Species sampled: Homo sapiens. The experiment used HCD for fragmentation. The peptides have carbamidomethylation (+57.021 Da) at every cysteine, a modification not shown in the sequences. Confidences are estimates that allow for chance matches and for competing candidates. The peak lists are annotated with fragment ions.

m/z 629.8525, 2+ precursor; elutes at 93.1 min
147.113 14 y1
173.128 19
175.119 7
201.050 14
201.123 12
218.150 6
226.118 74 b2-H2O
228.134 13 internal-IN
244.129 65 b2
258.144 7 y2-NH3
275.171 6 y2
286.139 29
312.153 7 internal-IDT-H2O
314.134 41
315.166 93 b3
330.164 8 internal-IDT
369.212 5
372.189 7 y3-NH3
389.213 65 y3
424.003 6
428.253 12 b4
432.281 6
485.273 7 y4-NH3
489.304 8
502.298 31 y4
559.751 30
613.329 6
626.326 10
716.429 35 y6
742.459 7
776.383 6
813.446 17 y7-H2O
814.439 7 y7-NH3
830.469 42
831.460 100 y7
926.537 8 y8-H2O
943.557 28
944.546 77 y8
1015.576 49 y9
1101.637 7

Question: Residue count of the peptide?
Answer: Length: 11 residues.

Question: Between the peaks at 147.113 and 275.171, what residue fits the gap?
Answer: The difference is 128.058, which corresponds to glutamine (Q), residue mass 128.059.

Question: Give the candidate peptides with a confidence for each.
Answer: [Carbamyl]-SIAIDTIINQK [0.99]

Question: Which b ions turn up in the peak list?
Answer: b2, b3 and b4.

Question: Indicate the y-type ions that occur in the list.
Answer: y1, y2, y3, y4, y6, y7, y8 and y9.

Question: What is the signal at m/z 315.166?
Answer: m/z 315.166 is assigned as b3, that is, the first 3 residues (SIA), charge 1+.